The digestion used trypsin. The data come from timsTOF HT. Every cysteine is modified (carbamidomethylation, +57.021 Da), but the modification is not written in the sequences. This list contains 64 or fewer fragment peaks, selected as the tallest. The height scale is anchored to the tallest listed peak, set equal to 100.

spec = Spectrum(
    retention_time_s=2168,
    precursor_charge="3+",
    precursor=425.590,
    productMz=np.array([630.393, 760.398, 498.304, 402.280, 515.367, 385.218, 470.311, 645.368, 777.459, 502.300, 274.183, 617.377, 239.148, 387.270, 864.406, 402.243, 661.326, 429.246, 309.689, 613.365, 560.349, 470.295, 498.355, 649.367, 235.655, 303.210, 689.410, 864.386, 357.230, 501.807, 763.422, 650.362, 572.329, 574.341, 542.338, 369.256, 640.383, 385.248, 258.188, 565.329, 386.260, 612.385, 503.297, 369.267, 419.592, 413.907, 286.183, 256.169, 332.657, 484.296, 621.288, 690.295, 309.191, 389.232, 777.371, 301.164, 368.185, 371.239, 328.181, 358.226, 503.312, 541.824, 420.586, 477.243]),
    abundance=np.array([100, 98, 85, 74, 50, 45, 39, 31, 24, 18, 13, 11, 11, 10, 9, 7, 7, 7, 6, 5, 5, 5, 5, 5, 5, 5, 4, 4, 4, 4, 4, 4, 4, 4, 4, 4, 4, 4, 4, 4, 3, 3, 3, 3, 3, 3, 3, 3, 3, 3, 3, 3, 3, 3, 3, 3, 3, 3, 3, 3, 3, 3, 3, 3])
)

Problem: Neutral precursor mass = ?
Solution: The value is 1273.748 Da, the product of (m/z − 1.00728) and 3.

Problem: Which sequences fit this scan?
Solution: VREIFDIVRK (confident, 99%)

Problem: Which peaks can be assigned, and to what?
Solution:
b2-NH3: 239.148
y4(2+): 258.188
y2-NH3: 286.183
y2: 303.210
a3: 357.230
b3: 385.218
y6(2+): 389.232
y3: 402.280
p-H2O(3+): 419.592
a4: 470.311
b4: 498.304
y4: 515.367
y5-H2O: 612.385
y5-NH3: 613.365
a5: 617.377
y5: 630.393
b5: 645.368
b6: 760.398
y6: 777.459

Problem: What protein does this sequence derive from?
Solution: Acetate--CoA ligase [ADP-forming] I (NEF87_001703, A0ABY6HPG9), residues 477 to 486.

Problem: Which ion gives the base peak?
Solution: Peak at m/z 630.393, assigned y5: the last 5 residues (DIVRK), charge 1+.